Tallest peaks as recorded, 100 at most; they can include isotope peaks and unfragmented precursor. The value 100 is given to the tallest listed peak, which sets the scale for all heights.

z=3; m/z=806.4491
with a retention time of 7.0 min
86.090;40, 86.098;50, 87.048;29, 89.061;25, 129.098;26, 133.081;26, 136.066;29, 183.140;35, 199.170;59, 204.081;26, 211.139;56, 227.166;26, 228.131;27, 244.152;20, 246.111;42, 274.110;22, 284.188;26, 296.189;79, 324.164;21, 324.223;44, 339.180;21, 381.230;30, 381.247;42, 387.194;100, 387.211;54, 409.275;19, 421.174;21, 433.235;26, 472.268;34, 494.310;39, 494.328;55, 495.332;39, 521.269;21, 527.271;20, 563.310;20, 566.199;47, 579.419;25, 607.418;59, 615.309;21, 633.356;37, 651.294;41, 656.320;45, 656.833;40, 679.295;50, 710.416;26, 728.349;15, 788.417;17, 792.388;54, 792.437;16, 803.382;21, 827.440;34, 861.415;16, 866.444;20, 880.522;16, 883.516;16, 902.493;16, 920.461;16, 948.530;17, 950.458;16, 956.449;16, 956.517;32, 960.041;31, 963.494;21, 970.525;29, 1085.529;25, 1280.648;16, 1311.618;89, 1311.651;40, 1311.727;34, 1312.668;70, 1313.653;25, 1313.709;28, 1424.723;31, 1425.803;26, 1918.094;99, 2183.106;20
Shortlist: {"ILC[Carbamidomethyl]LPLIGIIPEDSHIISATNK": 0.90}
Mods: carbamidomethylation on C3
Calculated monoisotopic mass: 2416.3400 Da
Mass error: -6.0 ppm
Explained intensity: 30%
Backbone bonds with an ion: 10 of 21
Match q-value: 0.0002
Measured neutral mass: 2416.325 Da
Labelled peaks: 86.098 imm(L/I); 324.223 int. LPL; 381.247 int. PLIG; 387.211 b3; 433.235 y4; 494.328 int. PLIGI; 607.418 int. PLIGII; 633.356 y6; 656.320 y12++; 679.295 int. PEDSHI; 710.416 b6; 827.440 b15-H2O++; 880.522 b8; 883.516 y8; 902.493 y17-NH3++; 970.525 y9; 1311.651 y12; 1424.723 y13; 1918.094 y18

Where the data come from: Recorded for this sample: organism: Helicobacter pylori. Protease used: trypsin.